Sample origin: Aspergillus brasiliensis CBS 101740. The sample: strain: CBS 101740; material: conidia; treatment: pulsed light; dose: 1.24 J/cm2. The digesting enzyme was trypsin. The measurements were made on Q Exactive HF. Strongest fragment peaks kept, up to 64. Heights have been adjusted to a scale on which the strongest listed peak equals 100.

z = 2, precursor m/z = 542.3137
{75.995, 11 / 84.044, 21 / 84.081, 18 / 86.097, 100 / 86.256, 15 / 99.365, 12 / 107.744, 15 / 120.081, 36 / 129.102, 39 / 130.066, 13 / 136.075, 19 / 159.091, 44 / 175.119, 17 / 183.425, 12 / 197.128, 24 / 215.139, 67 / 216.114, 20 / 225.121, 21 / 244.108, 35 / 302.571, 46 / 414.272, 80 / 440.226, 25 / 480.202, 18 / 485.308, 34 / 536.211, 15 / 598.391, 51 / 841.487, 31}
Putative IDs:
1. ELGWLAPGIK: 0.90
Elemental formula: C52H82N12O13
Precursor mass error: +0.4 ppm
Intensity explained: 67%
Protein's organism: Aspergillus brasiliensis
Observed mass: 1082.613 Da
Interpreted peaks: 414.272 = y4; 485.308 = y5 +A; 598.391 = y6 +L; 841.487 = y8 +GW; 129.102 = y1-H2O; 225.121 = b2-H2O; 215.139 = a2; 216.114 = GW-CO internal; 244.108 = GW internal; 84.044 = Imm-E-H2O; 84.081 = Imm-K-NH3; 86.097 = Imm-L/I; 159.091 = Imm-W